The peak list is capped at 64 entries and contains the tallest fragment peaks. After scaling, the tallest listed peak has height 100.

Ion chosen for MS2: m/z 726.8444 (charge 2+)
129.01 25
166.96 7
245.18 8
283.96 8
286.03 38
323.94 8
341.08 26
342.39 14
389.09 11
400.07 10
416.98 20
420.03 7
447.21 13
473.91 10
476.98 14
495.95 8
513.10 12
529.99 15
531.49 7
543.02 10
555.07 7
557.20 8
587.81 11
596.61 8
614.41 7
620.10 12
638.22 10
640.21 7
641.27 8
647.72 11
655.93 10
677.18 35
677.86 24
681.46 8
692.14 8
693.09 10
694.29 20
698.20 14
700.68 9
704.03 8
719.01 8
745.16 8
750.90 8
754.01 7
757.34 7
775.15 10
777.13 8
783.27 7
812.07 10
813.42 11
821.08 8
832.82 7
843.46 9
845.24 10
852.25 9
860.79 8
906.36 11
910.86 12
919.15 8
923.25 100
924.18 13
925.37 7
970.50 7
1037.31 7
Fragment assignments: y2 = 283.96, y3 = 447.21, y7 = 923.25, y10(2+) = 641.27, y11(2+) = 698.20, b3 = 286.03, b4 = 416.98, b5 = 529.99, y1-H2O = 129.01, y5-H2O = 694.29, y7-NH3 = 906.36, b4-NH3 = 400.07, b5-NH3 = 513.10, b8-NH3 = 852.25, a4 = 389.09, y7 M+1 = 924.18
Sequence: GNNMIPNQHYHK
Certainty: 0.99
Modified residues: none | Molecular formula: C62H93N21O18S | Error: +1.0 ppm | Backbone bonds with an ion: 7 of 11 | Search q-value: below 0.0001 | Protein match: Large ribosomal subunit protein eL13 (RpL13, P41126) | Taxon: Drosophila melanogaster | Neutral mass: 1451.674 Da | Residues the ladder does not order: P6-H9, H11-K12

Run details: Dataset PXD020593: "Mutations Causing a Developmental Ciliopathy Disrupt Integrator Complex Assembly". The study's record names Drosophila melanogaster and Homo sapiens. Recorded for this sample: strain: S2. The proteins underwent trypsin digestion. Instrument of acquisition: Orbitrap Fusion. Fragment tolerance: 0.5 m/z.